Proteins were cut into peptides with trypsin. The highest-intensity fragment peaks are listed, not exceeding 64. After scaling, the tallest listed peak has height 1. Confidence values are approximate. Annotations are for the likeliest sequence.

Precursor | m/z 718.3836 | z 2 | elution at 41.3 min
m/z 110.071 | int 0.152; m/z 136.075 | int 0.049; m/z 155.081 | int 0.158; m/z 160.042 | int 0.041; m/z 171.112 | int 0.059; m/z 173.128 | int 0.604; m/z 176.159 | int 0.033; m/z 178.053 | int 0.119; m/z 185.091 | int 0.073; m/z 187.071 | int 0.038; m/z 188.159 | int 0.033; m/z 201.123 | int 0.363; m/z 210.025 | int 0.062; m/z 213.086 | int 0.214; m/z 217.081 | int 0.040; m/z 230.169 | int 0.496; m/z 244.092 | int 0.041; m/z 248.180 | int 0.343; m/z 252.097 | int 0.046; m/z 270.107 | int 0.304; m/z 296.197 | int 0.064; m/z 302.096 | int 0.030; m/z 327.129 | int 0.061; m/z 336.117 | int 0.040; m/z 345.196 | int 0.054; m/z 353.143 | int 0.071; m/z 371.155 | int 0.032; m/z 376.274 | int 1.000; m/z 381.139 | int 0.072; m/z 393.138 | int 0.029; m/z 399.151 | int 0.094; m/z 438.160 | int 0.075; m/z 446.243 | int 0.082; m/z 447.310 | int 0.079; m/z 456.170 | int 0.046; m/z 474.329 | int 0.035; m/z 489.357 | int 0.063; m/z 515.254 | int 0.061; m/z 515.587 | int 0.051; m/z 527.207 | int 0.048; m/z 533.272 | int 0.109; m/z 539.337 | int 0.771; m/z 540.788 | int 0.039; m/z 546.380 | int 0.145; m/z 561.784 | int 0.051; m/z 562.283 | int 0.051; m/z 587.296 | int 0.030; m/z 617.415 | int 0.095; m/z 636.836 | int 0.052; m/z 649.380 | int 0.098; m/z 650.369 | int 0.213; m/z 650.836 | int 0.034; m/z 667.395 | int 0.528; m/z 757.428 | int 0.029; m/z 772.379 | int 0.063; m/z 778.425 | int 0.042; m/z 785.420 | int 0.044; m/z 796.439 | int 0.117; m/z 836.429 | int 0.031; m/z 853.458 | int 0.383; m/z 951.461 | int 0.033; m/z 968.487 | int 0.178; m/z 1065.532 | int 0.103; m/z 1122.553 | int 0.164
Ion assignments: 376.274 = y1; 539.337 = y2; 667.395 = y3; 796.439 = y4; 853.458 = y5; 968.487 = y6; 1065.532 = y7; 533.272 = y7++; 1122.553 = y8; 561.784 = y8++; 201.123 = b2; 649.380 = y3-H2O; 650.369 = y3-NH3; 778.425 = y4-H2O; 836.429 = y5-NH3; 951.461 = y6-NH3; 296.197 = b3-H2O; 173.128 = a2; 155.081 = internal GP; 171.112 = internal IG; 185.091 = internal PD-CO; 187.071 = internal GE; 213.086 = internal PD; 270.107 = internal GPD; 302.096 = internal DGE; 327.129 = internal GPDG; 399.151 = internal PDGE; 527.207 = internal PDGEQ; 136.075 = Y immonium; 230.169 = whole tag; 562.283 = y8++ iso1
First choice: SLIGPDGEQYK(tmt)
Assignment confidence: 0.99
Also possible: none close
Mods: a TMT 6/10/11-plex tag on K11 | Formula: C61[13C]4H103N14[15N]O21 | Calculated mass: 1434.7557 Da | Precursor mass error: -2.2 ppm | Intensity explained: 75% | Bond coverage: 9 of 10 | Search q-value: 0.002 | Precursor neutral mass: 1434.753 Da | Order not fixed by the main ion series: S1-L2